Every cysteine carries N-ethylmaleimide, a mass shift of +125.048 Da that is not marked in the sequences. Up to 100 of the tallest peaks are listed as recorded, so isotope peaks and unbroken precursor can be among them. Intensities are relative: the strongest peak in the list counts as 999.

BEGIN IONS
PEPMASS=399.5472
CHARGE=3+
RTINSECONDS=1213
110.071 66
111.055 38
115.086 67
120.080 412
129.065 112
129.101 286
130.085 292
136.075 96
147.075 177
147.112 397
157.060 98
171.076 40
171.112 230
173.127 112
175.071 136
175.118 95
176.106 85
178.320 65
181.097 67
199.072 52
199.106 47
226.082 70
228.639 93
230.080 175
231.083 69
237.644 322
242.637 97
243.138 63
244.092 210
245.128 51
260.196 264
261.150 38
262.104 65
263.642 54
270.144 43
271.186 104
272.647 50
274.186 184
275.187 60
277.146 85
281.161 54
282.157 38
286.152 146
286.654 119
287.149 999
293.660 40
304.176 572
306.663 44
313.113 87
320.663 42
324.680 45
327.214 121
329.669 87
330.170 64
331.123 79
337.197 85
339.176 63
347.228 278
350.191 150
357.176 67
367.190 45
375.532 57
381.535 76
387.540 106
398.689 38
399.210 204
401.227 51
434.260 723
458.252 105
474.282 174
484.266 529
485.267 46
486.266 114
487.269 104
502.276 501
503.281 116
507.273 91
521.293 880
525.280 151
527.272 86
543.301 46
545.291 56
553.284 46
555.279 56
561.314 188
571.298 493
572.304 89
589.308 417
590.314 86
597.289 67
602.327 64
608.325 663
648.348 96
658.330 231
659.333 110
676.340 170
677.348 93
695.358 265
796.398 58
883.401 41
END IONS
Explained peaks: 147.11 y1, 260.20 y2, 347.23 y3, 434.26 y4, 521.29 y5, 261.15 y5++, 608.33 y6, 695.36 y7, 796.40 y8, 525.28 y10++, 304.18 b2, 401.23 b3, 502.28 b4, 589.31 b5, 676.34 b6, 129.10 y1-H2O, 130.09 y1-NH3, 339.18 y7-H2O++, 287.15 b2-NH3, 484.27 b4-H2O, 242.64 b4-H2O++, 571.30 b5-H2O, 286.15 b5-H2O++, 658.33 b6-H2O, 329.67 b6-H2O++, 474.28 a4, 561.31 a5, 648.35 a6, 147.08 internal SS-CO, 157.06 internal SS-H2O, 171.11 internal PT-CO, 175.07 internal SS, 181.10 internal PT-H2O, 199.11 internal PT, 244.09 internal SSS-H2O, 262.10 internal SSS, 120.08 immonium F, 243.14 b4-H2O++ isotope, 330.17 b6-H2O++ isotope, 485.27 b4-H2O isotope, 503.28 b4 isotope, 572.30 b5-H2O isotope, 590.31 b5 isotope, 659.33 b6-H2O isotope, 677.35 b6 isotope
Candidates: {"FRPTSSSSSLK": 0.99}
Molecular formula: C51H85N15O18 | Theoretical neutral mass: 1195.6197 Da | Mass error: +0.1 ppm | Share of listed intensity explained: 71% | Backbone bonds with an ion: 10 of 10 | Taxon: Rhodotorula toruloides | Precursor neutral mass: 1195.620 Da

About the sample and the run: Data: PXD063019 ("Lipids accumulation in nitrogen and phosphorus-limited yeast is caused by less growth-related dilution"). The study covers Yarrowia lipolytica and Rhodotorula toruloides. The sample: strain: IFO0880; material: cells; method: label-free data-dependent acquisition, Orbitrap Fusion Lumos. Digestion was done with trypsin. Ions fragmented via HCD.